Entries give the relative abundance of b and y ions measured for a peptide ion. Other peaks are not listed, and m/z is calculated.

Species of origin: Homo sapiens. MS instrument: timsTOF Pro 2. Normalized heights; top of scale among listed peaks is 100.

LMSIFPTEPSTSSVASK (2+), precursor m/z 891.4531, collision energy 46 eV
[
332.164  73 (b3)
445.248  100 (b4)
578.314  66 (y6)
592.316  69 (b5)
679.362  36 (y7)
689.369  76 (b6)
863.447  53 (y9)
992.490  37 (y10)
1093.537  55 (y11)
1190.590  59 (y12)
]

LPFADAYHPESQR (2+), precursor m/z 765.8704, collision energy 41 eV
[
358.213  100 (b3)
429.250  58 (b4)
519.252  52 (y4)
544.277  49 (b5)
615.314  60 (b6)
616.305  67 (y5)
753.364  57 (y6)
778.377  45 (b7)
915.436  50 (b8)
916.427  22 (y7)
987.464  33 (y8)
1173.528  8 (y10)
1320.597  71 (y11)
]

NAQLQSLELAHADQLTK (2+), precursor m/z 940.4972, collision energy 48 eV
[
314.146  100 (b3)
361.245  38 (y3)
427.230  51 (b4)
489.303  54 (y4)
555.289  11 (b5)
604.330  36 (y5)
642.321  40 (b6)
675.367  43 (y6)
755.405  26 (b7)
812.426  31 (y7)
883.463  24 (y8)
884.447  45 (b8)
996.547  29 (y9)
997.531  20 (b9)
1068.568  33 (b10)
1125.590  16 (y10)
1238.674  15 (y11)
1325.706  24 (y12)
1391.691  26 (b13)
1453.765  18 (y13)
1519.750  51 (b14)
]

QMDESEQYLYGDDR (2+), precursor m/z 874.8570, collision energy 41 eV
[
405.173  63 (y3)
462.194  100 (y4)
591.208  63 (b5)
625.258  75 (y5)
720.250  63 (b6)
738.342  86 (y6)
848.309  58 (b7)
901.405  77 (y7)
1011.372  57 (b8)
1029.464  37 (y8)
1124.456  16 (b9)
1158.506  55 (y9)
1245.538  62 (y10)
1489.608  51 (y12)
]

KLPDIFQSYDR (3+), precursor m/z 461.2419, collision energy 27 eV
[
453.209  28 (y3)
454.266  100 (b4)
540.241  87 (y4)
567.350  61 (b5)
668.300  12 (y5)
815.368  34 (y6)
]

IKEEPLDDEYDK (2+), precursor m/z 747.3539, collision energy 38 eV
[
371.229  100 (b3)
425.203  78 (y3)
500.271  86 (b4)
554.246  48 (y4)
597.324  34 (b5)
669.273  61 (y5)
710.408  39 (b6)
784.300  32 (y6)
825.435  22 (b7)
897.384  36 (y7)
940.462  57 (b8)
994.436  85 (y8)
1069.505  10 (b9)
1123.479  5 (y9)
1232.568  25 (b10)
1252.522  94 (y10)
1347.595  50 (b11)
1380.617  32 (y11)
]

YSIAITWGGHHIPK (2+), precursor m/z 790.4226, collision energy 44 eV
[
435.224  79 (b4)
745.410  71 (y7)
931.490  52 (y8)
1032.537  91 (y9)
1145.621  100 (y10)
1216.659  42 (y11)
]

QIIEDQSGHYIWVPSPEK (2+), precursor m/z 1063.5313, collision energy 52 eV
[
355.234  71 (b3)
373.208  67 (y3)
460.240  82 (y4)
484.277  41 (b4)
557.293  100 (y5)
599.304  49 (b5)
656.361  72 (y6)
814.394  36 (b7)
842.441  48 (y7)
871.416  59 (b8)
955.525  56 (y8)
1008.474  33 (b9)
1118.588  34 (y9)
1284.622  52 (b11)
1399.700  29 (y12)
1527.759  32 (y13)
]

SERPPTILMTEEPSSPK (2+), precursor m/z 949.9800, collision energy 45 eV
[
515.282  74 (y5)
644.325  37 (y6)
773.368  66 (y7)
781.420  44 (b7)
874.415  48 (y8)
894.504  100 (b8)
1005.456  9 (y9)
1118.540  32 (y10)
1255.635  53 (b11)
1384.678  37 (b12)
]

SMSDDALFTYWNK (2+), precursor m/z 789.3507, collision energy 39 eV
[
447.235  100 (y3)
536.166  69 (b5)
607.203  15 (b6)
610.298  84 (y4)
711.346  59 (y5)
720.287  52 (b7)
858.414  72 (y6)
971.499  37 (y7)
1042.536  74 (y8)
1157.563  71 (y9)
1272.589  38 (y10)
1359.622  28 (y11)
]

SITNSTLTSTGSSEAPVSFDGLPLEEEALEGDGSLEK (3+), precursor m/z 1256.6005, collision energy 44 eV
[
474.238  100 (y9++)
476.271  81 (y4)
533.293  78 (y5)
604.294  58 (b6)
703.320  61 (y13++)
705.341  69 (y7)
717.378  60 (b7)
808.388  81 (y15++)
818.425  63 (b8)
834.384  29 (y8)
864.931  29 (y16++)
905.457  25 (b9)
947.468  25 (y9)
1006.505  46 (b10)
1018.505  18 (y10)
1024.489  62 (y19++)
1063.527  19 (b11)
1068.005  73 (y20++)
1147.548  44 (y11)
1150.559  32 (b12)
1166.066  60 (y22++)
1276.590  51 (y12)
1366.633  16 (b14)
1405.633  50 (y13)
1437.670  45 (b15)
1518.717  37 (y14)
1526.212  35 (y30++)
1633.792  31 (b17)
]

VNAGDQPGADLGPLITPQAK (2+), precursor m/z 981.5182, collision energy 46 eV
[
443.261  52 (y4)
457.204  60 (b5)
544.309  62 (y5)
585.263  100 (b6)
682.315  14 (b7)
810.374  31 (b9)
867.530  41 (y8)
924.551  67 (y9)
1038.485  37 (b11)
1095.506  15 (b12)
1152.662  37 (y11)
1223.699  12 (y12)
1377.774  20 (y14)
]

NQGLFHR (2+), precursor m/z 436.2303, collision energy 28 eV
[
300.130  32 (b3)
312.178  52 (y2)
459.246  88 (y3)
572.330  82 (y4)
629.352  100 (y5)
757.410  80 (y6)
]

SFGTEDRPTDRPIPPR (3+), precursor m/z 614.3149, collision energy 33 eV
[
368.235  63 (y6++)
369.224  35 (y3)
393.177  100 (b4)
482.309  28 (y4)
524.799  53 (y9++)
579.361  13 (y5)
602.849  49 (y10++)
631.792  54 (b11++)
680.318  45 (b12++)
735.462  39 (y6)
736.860  40 (b13++)
793.348  24 (b7)
833.913  45 (b15++)
991.448  25 (b9)
1106.475  33 (b10)
]